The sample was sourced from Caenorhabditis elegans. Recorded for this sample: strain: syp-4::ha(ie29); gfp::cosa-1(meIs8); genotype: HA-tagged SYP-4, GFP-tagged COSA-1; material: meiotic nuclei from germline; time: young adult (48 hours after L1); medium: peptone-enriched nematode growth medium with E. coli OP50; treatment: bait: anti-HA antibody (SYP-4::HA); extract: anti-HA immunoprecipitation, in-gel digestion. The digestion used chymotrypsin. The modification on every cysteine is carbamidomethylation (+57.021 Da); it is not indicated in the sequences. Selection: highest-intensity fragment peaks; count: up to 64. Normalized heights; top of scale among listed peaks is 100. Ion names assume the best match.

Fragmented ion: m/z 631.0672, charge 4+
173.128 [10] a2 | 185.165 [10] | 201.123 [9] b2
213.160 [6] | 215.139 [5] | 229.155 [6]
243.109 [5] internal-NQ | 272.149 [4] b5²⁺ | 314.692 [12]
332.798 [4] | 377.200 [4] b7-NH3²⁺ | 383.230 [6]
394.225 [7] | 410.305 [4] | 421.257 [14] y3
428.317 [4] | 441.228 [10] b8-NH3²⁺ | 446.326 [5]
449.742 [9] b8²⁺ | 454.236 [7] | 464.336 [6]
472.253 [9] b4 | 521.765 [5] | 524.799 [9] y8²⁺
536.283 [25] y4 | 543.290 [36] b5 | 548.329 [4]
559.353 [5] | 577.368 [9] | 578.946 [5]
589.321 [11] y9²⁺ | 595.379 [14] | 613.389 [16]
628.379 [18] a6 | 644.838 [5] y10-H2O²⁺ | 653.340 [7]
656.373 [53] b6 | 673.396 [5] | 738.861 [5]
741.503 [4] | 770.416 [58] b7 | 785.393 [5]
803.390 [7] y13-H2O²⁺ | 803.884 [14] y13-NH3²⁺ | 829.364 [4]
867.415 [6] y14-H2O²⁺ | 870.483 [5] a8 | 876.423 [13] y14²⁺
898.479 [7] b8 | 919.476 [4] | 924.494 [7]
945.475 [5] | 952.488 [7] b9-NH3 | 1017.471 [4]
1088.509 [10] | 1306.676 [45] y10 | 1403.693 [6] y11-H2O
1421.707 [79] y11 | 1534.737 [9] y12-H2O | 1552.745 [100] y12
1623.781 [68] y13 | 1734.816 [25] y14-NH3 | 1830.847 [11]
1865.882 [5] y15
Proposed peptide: TVRDALNQAMDEEIKRDDRVF (prob. 99%)
Formula: C105H173N33O37S; Mass error: +0.2 ppm; Intensity explained: 76%; Backbone bonds with an ion: 13 of 20; Source protein: Pyruvate dehydrogenase E1 component subunit beta, mitochondrial (pdhb-1, O44451); Position in protein: 26-46; Taxon: Caenorhabditis elegans; Stretches of unproven order: T1-V2, R3-D4, I14-D17, R19-F21